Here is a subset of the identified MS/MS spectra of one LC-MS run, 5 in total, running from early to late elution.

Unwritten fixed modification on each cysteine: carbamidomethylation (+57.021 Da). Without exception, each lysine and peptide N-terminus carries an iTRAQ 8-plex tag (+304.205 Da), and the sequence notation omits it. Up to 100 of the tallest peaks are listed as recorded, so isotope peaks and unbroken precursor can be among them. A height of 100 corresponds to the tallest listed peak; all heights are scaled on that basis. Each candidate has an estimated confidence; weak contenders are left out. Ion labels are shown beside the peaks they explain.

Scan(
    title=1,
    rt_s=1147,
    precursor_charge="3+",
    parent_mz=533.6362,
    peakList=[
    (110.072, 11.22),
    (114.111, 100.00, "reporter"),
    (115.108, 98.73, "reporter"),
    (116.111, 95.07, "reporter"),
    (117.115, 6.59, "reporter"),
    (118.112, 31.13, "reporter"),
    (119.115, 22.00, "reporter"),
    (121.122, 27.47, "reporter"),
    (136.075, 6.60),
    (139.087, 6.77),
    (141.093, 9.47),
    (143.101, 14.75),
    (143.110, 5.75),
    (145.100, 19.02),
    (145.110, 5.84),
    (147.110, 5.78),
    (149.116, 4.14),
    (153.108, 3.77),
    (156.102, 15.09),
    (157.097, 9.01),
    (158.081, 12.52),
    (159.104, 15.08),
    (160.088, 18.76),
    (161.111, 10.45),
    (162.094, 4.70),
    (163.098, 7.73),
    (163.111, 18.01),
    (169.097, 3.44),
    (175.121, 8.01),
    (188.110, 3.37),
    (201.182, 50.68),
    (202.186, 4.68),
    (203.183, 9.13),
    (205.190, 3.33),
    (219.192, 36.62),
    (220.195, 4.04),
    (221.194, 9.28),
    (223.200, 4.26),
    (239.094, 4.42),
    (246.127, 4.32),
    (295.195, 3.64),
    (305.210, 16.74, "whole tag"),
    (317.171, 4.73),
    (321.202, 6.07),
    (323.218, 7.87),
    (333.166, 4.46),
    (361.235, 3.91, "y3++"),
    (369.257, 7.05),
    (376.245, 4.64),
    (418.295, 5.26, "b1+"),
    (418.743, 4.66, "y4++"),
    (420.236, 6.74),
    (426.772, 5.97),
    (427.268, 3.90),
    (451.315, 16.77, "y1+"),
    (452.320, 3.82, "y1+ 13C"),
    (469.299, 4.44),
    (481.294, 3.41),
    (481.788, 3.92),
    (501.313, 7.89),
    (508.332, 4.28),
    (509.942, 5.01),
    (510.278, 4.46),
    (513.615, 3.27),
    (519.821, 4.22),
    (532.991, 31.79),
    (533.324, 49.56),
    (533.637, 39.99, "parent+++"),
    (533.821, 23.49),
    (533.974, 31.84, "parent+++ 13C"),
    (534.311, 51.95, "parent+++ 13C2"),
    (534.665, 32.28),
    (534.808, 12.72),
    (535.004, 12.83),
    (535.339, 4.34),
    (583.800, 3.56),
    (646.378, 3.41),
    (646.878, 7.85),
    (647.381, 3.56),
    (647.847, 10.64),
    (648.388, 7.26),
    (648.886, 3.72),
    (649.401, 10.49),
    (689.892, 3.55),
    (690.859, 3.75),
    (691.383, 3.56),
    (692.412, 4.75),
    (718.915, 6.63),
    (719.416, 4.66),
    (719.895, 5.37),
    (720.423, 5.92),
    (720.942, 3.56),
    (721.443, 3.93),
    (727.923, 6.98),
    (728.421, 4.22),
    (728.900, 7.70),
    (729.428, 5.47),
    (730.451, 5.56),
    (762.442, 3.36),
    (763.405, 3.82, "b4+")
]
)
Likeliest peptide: ISEEDRNK [90%]
Bonds covered: 4 of 7

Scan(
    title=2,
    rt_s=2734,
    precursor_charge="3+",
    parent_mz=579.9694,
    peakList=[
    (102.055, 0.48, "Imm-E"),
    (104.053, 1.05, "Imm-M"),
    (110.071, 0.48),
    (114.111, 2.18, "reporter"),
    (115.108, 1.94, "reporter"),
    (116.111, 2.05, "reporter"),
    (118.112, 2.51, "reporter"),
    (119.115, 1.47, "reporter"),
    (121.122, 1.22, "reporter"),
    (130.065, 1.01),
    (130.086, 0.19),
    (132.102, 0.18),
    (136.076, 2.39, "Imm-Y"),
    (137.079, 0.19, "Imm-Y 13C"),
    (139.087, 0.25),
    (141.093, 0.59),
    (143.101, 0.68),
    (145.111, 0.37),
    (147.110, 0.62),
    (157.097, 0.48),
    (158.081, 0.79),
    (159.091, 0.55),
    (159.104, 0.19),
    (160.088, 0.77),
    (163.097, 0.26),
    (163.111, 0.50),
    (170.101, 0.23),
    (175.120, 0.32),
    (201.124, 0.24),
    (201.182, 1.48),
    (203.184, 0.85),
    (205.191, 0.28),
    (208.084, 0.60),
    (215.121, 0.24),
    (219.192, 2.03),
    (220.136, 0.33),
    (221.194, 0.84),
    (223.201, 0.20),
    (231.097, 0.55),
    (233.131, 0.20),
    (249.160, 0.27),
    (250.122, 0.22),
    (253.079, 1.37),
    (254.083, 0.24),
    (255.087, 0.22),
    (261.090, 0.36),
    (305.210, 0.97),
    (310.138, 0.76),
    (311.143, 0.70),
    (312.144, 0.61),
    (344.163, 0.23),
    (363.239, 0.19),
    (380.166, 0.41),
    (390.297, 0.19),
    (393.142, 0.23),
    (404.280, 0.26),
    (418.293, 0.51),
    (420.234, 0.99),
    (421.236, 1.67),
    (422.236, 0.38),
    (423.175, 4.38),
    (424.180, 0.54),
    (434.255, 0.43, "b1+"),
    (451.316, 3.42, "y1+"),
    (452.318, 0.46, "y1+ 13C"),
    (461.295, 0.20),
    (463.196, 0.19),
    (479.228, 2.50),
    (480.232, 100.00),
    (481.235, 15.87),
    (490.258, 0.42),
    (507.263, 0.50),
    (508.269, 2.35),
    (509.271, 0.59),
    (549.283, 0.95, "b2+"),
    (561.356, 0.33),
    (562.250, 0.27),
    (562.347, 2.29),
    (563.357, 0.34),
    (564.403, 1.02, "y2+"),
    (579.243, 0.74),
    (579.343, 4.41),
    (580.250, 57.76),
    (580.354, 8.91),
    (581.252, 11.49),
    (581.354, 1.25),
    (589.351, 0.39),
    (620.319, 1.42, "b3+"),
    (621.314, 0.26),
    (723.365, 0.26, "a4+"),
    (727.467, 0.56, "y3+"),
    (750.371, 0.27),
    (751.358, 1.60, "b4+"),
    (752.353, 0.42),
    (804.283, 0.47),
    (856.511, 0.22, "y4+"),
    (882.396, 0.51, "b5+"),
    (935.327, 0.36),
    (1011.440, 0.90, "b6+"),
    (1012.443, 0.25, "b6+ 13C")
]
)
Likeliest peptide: EDAMMEYLK [90%]
Bonds covered: 8 of 8

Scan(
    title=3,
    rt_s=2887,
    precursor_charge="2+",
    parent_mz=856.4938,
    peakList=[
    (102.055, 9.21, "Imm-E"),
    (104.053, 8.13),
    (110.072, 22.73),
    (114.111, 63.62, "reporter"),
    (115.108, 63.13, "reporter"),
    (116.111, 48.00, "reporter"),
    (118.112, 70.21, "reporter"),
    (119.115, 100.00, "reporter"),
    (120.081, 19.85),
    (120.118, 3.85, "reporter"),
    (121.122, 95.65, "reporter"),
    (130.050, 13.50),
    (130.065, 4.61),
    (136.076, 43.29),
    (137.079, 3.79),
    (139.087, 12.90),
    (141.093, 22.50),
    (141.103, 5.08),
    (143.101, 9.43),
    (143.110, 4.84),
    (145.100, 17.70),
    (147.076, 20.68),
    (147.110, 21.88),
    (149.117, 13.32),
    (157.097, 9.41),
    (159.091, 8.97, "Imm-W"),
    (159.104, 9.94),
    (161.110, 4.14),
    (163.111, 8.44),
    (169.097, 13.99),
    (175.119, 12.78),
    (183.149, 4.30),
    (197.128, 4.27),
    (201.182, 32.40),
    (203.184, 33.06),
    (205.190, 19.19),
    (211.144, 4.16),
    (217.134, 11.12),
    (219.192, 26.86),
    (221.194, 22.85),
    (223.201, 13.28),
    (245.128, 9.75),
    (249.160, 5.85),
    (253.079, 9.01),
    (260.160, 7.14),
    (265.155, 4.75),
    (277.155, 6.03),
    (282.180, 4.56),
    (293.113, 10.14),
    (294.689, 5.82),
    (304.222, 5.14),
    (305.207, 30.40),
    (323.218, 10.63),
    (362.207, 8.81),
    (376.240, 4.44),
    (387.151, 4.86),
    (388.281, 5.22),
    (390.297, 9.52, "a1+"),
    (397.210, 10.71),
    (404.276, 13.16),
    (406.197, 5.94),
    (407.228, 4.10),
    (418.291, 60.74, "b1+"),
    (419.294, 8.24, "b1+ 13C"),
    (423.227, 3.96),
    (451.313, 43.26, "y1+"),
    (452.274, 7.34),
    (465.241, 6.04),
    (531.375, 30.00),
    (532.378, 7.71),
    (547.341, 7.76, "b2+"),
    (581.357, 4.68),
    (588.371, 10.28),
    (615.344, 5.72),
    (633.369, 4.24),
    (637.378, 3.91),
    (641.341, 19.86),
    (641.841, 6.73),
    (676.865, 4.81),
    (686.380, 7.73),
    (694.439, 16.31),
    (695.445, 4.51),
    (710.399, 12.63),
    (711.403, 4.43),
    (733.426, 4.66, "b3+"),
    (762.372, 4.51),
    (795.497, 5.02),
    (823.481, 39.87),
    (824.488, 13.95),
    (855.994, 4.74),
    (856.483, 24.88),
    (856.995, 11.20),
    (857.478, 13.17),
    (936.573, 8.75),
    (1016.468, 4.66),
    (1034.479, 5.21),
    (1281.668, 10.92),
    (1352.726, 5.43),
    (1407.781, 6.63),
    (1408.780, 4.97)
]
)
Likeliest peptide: IEWLQSEAK [90%]
Bonds covered: 4 of 8

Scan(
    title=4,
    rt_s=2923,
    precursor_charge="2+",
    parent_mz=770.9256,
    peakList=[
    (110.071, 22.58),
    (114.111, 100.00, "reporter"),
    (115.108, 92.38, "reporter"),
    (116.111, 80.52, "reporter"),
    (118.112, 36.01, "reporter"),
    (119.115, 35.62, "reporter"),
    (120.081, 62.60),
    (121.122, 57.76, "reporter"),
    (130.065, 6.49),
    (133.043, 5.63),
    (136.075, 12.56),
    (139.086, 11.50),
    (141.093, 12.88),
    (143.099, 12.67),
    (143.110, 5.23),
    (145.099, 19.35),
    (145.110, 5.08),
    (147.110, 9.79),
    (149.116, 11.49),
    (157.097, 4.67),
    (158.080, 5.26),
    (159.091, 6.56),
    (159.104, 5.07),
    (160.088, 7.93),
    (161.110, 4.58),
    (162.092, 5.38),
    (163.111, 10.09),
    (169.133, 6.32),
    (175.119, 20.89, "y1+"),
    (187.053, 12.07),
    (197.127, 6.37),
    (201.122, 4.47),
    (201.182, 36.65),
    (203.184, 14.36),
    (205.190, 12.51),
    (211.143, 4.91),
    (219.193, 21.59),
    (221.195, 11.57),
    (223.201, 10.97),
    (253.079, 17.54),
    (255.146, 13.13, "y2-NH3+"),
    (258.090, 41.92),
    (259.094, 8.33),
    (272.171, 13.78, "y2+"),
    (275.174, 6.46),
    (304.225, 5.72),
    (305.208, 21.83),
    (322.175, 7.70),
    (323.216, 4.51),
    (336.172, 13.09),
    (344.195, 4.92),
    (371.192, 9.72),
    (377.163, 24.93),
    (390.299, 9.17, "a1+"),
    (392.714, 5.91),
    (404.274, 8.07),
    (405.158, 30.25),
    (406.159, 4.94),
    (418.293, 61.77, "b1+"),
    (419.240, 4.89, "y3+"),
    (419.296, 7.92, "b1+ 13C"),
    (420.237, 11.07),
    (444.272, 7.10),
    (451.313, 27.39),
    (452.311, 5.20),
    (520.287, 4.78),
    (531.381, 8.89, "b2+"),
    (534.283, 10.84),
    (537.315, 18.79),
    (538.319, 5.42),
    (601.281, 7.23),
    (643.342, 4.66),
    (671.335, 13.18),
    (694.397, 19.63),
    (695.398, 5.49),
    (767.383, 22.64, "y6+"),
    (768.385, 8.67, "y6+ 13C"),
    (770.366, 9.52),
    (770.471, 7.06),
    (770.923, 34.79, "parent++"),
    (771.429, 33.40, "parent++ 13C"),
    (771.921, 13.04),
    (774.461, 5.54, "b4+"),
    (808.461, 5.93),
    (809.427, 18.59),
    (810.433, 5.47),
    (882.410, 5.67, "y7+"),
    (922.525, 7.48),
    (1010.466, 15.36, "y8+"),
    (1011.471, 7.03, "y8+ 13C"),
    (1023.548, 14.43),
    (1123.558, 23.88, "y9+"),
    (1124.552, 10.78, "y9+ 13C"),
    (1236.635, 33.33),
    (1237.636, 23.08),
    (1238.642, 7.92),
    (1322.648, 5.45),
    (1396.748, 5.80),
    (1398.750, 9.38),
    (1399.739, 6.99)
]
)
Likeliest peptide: LIQDNSFFPR [99%]
Bonds covered: 7 of 9

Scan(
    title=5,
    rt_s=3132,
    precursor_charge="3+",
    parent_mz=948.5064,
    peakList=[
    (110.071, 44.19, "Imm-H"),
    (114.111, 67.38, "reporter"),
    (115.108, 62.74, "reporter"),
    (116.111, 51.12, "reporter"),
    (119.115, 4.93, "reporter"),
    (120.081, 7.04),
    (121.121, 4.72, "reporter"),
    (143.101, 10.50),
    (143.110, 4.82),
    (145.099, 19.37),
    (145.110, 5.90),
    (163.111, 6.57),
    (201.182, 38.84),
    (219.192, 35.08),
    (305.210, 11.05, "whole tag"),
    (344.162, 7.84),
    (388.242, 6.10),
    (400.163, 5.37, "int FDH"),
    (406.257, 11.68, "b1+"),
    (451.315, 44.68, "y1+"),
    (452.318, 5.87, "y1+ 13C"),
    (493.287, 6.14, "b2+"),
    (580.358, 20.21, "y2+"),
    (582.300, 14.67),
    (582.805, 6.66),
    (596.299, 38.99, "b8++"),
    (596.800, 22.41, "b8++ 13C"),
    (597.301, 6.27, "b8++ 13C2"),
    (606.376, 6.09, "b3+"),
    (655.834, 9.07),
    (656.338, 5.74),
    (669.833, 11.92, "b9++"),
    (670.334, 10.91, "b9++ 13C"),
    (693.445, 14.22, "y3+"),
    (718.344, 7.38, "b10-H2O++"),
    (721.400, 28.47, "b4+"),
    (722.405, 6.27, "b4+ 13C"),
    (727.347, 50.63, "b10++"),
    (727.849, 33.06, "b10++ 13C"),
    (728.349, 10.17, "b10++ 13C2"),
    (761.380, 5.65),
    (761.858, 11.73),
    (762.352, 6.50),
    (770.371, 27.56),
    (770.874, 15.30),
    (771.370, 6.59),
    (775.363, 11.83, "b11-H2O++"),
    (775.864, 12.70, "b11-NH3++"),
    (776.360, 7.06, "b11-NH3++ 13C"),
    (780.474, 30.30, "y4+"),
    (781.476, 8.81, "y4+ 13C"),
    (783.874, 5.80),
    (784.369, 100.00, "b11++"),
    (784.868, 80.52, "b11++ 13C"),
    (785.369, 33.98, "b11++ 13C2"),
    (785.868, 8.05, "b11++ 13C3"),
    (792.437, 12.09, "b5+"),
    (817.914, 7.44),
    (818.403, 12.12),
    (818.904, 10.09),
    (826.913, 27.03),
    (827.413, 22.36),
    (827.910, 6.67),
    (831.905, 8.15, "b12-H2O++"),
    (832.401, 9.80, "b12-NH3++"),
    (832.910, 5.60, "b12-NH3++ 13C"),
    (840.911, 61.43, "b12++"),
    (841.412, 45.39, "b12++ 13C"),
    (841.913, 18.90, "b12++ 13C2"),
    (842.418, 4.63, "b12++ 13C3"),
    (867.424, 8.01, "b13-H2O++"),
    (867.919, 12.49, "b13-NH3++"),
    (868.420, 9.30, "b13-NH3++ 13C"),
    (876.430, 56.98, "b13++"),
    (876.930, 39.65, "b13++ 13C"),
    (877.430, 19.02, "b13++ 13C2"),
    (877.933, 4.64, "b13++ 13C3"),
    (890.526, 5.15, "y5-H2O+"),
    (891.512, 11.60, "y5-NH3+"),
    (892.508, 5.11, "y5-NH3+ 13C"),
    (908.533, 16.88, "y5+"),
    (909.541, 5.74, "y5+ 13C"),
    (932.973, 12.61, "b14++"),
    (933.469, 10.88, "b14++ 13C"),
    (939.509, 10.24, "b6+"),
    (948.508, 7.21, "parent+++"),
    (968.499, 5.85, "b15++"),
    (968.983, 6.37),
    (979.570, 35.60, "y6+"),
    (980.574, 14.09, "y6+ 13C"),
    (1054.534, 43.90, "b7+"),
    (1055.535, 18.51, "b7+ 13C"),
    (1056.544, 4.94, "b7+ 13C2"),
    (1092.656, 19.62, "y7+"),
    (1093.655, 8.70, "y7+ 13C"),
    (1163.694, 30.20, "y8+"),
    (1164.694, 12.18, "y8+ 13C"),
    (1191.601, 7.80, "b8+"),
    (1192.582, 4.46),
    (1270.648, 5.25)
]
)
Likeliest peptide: TSIDAFDHFDNIALAQSLEK [99%]
Bonds covered: 19 of 19

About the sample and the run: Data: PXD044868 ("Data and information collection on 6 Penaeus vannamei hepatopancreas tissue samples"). The analysed material came from Penaeus vannamei. Conditions of this sample: material: hepatopancreas; treatment: white spot syndrome virus infection; time: 12 h post infection. The peptides result from digestion with trypsin. Instrument: Q Exactive HF.